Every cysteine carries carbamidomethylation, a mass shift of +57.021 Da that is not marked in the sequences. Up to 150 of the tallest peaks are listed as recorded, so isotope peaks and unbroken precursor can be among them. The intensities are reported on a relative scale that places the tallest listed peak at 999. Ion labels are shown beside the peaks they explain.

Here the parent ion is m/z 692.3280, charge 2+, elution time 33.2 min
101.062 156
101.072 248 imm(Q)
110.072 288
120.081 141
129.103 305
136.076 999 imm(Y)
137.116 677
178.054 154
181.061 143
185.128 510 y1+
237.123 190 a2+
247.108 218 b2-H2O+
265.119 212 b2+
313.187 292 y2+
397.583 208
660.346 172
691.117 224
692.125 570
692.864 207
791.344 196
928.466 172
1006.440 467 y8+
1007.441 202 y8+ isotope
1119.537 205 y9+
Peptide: YTISQEAYDQR(+10), 99%
Modified residues: a heavy SILAC label on R11
Chemical formula: C53[13C]6H88N12[15N]4O22
Calculated mass: 1382.6342 Da
Matched intensity: 50%
Bond coverage: 4 of 10
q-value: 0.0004
From protein: Tubulin-folding cofactor B (TBCB, Q99426)
Position in protein: 107-117
Precursor neutral mass: 1382.641 Da

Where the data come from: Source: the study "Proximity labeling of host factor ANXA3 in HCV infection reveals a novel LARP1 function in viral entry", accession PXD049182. Conditions of this sample: organism: Homo sapiens; hepatitis C virus; strain: Huh7.5; material: cell lysate streptavidin pull-down; extract: biotinylated proteins, streptavidin enrichment, in-gel trypsin digest. Digestion protease: trypsin. Spectra were recorded on Q Exactive using HCD fragmentation.